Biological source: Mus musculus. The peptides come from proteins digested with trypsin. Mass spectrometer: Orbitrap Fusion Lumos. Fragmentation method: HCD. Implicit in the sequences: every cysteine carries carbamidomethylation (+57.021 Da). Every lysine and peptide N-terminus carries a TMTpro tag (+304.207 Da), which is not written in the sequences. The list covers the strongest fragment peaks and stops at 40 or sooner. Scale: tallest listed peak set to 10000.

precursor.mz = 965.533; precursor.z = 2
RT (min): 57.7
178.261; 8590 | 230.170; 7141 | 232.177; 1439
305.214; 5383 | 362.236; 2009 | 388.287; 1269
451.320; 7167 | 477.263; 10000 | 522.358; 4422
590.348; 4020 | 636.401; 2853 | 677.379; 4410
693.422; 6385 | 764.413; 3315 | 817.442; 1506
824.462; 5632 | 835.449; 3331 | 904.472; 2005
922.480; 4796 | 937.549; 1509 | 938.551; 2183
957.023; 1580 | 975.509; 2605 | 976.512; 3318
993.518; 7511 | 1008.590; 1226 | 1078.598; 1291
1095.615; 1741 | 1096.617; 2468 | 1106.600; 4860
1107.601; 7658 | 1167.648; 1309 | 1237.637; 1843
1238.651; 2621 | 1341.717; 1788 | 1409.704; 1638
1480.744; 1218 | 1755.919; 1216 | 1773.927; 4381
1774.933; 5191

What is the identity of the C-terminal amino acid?
Lysine, written K.

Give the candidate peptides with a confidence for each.
GDLSSASAIMGNAK, 0.99

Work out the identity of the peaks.
y1 = 451.320; y2 = 522.358; y3 = 636.401; y4 = 693.422; y5 = 824.462; y6 = 937.549; y7 = 1008.590; y8 = 1095.615; b1 = 362.236; b2 = 477.263; b3 = 590.348; b4 = 677.379; b5 = 764.413; b6 = 835.449; b7 = 922.480; b8 = 993.518; b9 = 1106.600; b10 = 1237.637; y8-NH3 = 1078.598; b6-H2O = 817.442; b7-H2O = 904.472; b8-H2O = 975.509; p-NH3++ = 957.023; cleaved tag = 305.214; b10 M+1 = 1238.651

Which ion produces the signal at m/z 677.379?
The m/z 677.379 peak is b4, meaning the first 4 residues (GDLS), charge 1+.

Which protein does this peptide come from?
Hemoglobin subunit beta-1 (Hbb-b1, P02088), residues 47 to 60 (not unique: other genes encoding it, 3).

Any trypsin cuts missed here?
No site was missed.

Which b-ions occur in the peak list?
b1, b2, b3, b4, b5, b6, b7, b8, b9 and b10.